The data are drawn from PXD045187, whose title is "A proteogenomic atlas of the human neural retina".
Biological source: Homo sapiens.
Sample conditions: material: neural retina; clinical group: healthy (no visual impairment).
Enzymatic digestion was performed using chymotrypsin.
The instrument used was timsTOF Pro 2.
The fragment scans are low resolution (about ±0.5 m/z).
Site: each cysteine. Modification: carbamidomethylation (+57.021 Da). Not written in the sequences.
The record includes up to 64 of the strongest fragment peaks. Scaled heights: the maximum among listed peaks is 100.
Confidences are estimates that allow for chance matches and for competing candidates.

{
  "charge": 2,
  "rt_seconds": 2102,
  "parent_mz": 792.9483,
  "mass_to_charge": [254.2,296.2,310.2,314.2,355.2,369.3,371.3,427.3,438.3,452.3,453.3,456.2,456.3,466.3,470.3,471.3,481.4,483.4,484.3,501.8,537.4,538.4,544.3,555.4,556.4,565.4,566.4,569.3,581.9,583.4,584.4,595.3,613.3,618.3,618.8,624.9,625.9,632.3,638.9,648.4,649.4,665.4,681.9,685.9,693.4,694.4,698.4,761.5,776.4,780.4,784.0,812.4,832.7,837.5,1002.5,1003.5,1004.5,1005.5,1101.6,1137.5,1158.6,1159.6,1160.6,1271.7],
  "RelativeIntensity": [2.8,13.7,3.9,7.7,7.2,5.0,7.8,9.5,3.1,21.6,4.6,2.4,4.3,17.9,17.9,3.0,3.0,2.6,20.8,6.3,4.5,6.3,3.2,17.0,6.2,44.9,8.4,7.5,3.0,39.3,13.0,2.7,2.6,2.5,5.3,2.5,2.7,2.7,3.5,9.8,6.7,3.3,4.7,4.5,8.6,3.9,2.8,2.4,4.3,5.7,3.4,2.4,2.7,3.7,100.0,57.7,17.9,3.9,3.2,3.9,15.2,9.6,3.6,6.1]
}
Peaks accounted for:
- y(3) +SGF, 310.2
- y(6) +PQI, 648.4
- y(7) +K, 776.4
- y(9) +PE, 1002.5
- y(9) 2+, 501.8
- y(10) +V, 1101.6
- y(11) +G, 1158.6
- y(12) +L, 1271.7
- y(13) 2+ +V, 685.9
- b(3) +LTV, 314.2
- b(4) +L, 427.3
- b(5) +G, 484.3
- b(6) +V, 583.4
- b(3)-H2O, 296.2
- b(5)-H2O, 466.3
- b(6)-H2O, 565.4
- a(5), 456.3
- a(6), 555.4
- parent-H2O 2+, 784.0
- b(6)-H2O isotope, 566.4
- b(6) isotope, 584.4
- y(9) isotope, 1003.5
- y(11) isotope, 1159.6
ID: LTVLGVPEKPQISGF (confident)
Elemental formula: C74H121N17O21; Calculated monoisotopic mass: 1583.8923 Da; Precursor mass error: -6.5 ppm; Matched intensity: 66%; Bond coverage: 8 of 14; Source protein: Cell adhesion molecule 2 (CADM2, Q8N3J6); Residues: 118-132; Observed mass: 1583.882 Da